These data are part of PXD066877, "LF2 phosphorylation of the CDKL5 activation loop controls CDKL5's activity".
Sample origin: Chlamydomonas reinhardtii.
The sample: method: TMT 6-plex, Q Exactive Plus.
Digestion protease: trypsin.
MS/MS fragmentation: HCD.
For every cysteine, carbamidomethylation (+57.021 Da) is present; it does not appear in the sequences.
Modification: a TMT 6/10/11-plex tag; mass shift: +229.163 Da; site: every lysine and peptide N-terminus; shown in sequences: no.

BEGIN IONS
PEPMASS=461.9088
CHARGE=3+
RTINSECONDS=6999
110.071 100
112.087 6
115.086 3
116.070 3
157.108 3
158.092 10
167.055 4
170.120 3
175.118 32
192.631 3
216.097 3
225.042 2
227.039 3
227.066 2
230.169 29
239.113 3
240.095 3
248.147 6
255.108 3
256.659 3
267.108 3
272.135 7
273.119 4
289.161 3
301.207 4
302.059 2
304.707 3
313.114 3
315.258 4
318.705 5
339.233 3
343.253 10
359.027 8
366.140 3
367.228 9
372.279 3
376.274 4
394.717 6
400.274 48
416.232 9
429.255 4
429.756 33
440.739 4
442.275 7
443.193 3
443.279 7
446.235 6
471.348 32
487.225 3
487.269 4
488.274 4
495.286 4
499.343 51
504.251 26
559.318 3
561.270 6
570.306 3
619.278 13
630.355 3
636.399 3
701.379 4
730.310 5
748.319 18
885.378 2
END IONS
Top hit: LGVHEDSQNR, 99%
Modifications: only the fixed ones | Calculated monoisotopic mass: 1382.7105 Da | Mass error: -4.3 ppm | Cleavages seen: 8 of 9 | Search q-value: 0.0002 | Measured neutral mass: 1382.705 Da | Order not shown by the fragments: S7-Q8
Assignments: immonium H (110.071); immonium R-NH3 (112.087); y1-H2O (157.108); y1-NH3 (158.092); y1 (175.118); internal SQ (216.097); whole tag (230.169); internal HE-CO (239.113); internal HE (267.108); y2-NH3 (272.135); y2 (289.161); a1 (315.258); b4^2 (318.705); b1 (343.253); a2 (372.279); b2 (400.274); b6^2 (440.739); y7^2 (443.193); a3 (471.348); y4-NH3 (487.225); b3 (499.343); y4 (504.251); y5 (619.278); b4 (636.399); y6-H2O (730.310); y6 (748.319); y7 (885.378)